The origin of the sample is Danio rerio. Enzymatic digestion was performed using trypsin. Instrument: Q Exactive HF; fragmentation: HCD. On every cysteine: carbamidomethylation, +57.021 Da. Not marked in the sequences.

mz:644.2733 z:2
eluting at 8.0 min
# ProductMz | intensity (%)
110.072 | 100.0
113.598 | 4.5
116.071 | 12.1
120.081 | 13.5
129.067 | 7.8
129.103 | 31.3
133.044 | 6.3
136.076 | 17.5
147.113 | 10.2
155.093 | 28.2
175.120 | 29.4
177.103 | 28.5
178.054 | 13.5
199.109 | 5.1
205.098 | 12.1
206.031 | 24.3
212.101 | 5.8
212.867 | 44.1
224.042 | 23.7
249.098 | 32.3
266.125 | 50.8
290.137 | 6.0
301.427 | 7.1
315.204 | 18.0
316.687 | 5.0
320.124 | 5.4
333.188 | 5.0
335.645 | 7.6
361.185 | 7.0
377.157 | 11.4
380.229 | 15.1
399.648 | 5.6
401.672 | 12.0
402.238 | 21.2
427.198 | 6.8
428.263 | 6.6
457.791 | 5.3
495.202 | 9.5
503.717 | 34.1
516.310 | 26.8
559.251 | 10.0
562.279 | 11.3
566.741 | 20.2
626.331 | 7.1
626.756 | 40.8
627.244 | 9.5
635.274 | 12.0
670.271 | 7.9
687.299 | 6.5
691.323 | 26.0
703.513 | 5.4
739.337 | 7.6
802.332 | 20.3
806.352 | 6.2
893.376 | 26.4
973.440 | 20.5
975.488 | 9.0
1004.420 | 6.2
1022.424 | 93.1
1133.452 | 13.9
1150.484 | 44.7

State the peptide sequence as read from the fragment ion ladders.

The precursor's neutral mass is 1286.532 Da, given m/z 644.2733 and charge 2+.

y ladder as read from the C-terminus, with water plus a proton (19.018) as the base:
y1 175.120: +156.102 = R
y ion 562.279: +387.159 = a gap of unknown composition
y ion 691.323: +129.044 = E
y ion 806.352: +115.029 = D
y ion 893.376: +87.024 = S
y ion 1022.424: +129.048 = E
y ion 1150.484: +128.060 = Q
Difference between MH+ and the last y ion: 137.06 = H

Result: HQESDE[387.159 Da]R, incomplete where a mass is shown.

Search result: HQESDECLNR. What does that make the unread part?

Gap 387.159 -> C(cam)LN (387.158)
Total: 1286.531 Da calculated, 1286.532 Da from the precursor.

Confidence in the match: high
Peak annotations: 175.120 y1 | 562.279 y4 | 691.323 y5 | 806.352 y6 | 893.376 y7 | 1022.424 y8 | 1150.484 y9 | 266.125 b2 | 1004.420 y8-H2O | 1133.452 y9-NH3 | 566.741 y9-H2O 2+ | 249.098 b2-NH3 | 377.157 b3-H2O | 635.274 parent-H2O 2+ | 110.072 immonium H | 133.044 immonium C(cam)